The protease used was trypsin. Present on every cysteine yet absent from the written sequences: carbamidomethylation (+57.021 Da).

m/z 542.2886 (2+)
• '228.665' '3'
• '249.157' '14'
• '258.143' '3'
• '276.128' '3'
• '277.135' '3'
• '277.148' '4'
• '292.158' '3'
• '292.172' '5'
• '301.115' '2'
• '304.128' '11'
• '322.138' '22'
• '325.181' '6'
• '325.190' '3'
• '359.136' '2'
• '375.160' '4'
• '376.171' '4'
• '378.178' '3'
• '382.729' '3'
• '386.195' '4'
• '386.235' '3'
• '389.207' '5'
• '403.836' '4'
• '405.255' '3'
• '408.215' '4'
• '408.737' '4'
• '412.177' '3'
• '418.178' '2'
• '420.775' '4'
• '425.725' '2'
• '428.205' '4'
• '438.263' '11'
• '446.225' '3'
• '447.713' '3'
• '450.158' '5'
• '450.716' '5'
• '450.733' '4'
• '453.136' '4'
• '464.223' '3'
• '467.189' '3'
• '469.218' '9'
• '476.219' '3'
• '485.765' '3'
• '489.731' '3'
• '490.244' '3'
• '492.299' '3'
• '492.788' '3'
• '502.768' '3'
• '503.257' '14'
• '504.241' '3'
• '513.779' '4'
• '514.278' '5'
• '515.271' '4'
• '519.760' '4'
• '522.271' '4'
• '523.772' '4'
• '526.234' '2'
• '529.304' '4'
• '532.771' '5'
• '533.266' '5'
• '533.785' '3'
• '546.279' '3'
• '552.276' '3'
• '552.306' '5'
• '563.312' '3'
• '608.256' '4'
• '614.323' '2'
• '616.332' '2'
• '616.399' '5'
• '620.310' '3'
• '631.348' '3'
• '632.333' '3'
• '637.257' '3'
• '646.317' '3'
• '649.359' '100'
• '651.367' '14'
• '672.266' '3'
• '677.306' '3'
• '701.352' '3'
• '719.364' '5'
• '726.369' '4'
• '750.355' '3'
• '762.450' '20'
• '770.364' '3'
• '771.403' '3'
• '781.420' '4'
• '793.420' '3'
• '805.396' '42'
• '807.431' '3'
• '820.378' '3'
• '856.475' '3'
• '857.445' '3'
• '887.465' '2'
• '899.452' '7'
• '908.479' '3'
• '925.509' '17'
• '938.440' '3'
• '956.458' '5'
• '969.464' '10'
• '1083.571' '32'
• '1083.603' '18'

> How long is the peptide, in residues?
It has 9 residues.

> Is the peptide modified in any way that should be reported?
No, there is none to report.

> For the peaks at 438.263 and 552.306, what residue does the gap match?
Taking the difference yields 114.043, in agreement with asparagine (N), residue mass 114.043.

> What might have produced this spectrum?
* GTYLPNYKK, probability 99%

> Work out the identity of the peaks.
- 304.128: b3-H2O
- 322.138: b3
- 325.190: y5^2
- 438.263: y3
- 503.257: internal PNYK
- 513.779: y8^2
- 514.278: y8^2 iso1
- 533.785: prec-NH3^2
- 552.306: y4
- 632.333: y5-NH3
- 646.317: b6
- 649.359: y5
- 762.450: y6
- 908.479: y7-NH3
- 925.509: y7
- 1083.571: prec

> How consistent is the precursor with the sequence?
From the calculated m/z, 542.2953, an error of -12.4 ppm follows.